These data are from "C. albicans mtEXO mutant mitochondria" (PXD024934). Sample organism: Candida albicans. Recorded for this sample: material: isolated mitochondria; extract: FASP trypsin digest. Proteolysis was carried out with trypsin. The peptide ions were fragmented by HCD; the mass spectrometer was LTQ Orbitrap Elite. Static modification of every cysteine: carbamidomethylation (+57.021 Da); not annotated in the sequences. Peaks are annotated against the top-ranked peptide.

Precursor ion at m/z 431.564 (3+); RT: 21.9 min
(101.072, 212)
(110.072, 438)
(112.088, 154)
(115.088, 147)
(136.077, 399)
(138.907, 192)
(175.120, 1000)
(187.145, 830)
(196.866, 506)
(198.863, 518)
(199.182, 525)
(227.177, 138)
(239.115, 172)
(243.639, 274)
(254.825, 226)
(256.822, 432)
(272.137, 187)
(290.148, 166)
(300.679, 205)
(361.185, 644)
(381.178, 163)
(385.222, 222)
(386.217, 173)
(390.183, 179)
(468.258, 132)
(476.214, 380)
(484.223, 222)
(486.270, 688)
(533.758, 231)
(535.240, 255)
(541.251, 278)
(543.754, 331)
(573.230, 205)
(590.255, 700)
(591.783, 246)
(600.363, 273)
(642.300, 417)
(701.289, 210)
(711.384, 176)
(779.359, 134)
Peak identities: 175.120 -> y1+ +R; 290.148 -> y2+ +D; 541.251 -> y4+ +HN; 642.300 -> y5+ +T; 779.359 -> y6+ +H; 390.183 -> y6++; 484.223 -> y8++ +ST; 533.758 -> y9++ +V; 227.177 -> b2+ +II; 272.137 -> y2-H2O+; 381.178 -> y6-H2O++; 199.182 -> a2+; 110.072 -> imm(H); 112.088 -> imm(R-NH3)
Ranking: {"IIVSTHTHNDR": "99%"}
Mods: none
Monoisotopic mass: 1291.6633 Da
Intensity explained: 33%
Bond coverage: 7 of 10
Organism: Candida albicans